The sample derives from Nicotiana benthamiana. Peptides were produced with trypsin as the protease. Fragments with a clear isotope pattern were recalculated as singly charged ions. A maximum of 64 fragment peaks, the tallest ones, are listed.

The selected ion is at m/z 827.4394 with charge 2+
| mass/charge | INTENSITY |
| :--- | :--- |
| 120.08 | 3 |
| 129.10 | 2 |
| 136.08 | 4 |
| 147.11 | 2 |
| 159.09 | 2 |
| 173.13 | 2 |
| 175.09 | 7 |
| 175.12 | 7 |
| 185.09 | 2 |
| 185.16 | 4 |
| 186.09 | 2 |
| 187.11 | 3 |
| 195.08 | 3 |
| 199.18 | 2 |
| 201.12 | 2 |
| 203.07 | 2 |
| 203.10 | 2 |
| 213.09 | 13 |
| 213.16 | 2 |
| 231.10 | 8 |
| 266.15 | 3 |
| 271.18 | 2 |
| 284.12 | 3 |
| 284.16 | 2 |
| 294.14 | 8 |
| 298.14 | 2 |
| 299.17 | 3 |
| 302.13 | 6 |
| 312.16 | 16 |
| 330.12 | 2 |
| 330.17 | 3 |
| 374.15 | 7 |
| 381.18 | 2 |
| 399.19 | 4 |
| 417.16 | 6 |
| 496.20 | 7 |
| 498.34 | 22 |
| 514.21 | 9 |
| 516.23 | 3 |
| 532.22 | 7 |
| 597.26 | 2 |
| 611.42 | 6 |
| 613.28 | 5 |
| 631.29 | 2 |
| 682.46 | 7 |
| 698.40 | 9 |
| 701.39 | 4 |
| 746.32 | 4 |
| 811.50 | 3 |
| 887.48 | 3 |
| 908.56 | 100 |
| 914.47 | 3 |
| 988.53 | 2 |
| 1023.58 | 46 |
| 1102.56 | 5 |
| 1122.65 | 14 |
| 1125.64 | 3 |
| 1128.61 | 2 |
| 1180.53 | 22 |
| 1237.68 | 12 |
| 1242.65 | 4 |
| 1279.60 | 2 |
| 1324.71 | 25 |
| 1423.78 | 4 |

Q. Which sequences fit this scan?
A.
1. ETVSDVDPEALPLIR [0.99]

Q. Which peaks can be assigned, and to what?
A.
173.13	int TV-CO
175.12	y1
187.11	int VS
201.12	int TV
203.07	int SD
203.10	a2
213.09	b2-H2O
231.10	b2
271.18	y2-NH3
284.12	int VSD-H2O
298.14	int PEA
302.13	int VSD
312.16	b3-H2O
330.17	b3
399.19	b4-H2O
417.16	int SDVD
498.34	y4
514.21	b5-H2O
532.22	b5
611.42	y5
613.28	b6-H2O
631.29	b6
682.46	y6
746.32	b7
811.50	y7
908.56	y8
1023.58	y9
1122.65	y10
1237.68	y11
1324.71	y12
1423.78	y13

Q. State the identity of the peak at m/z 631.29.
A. The peak at m/z 631.29 comes from b6, that is, the first 6 residues (ETVSDV), charge 1+.

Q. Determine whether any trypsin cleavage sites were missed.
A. The peptide contains none.

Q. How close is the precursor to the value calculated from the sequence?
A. m/z calculated: 827.4383. Resulting error: +1.3 ppm.

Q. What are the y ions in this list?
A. y1, y4, y5, y6, y7, y8, y9, y10, y11, y12 and y13.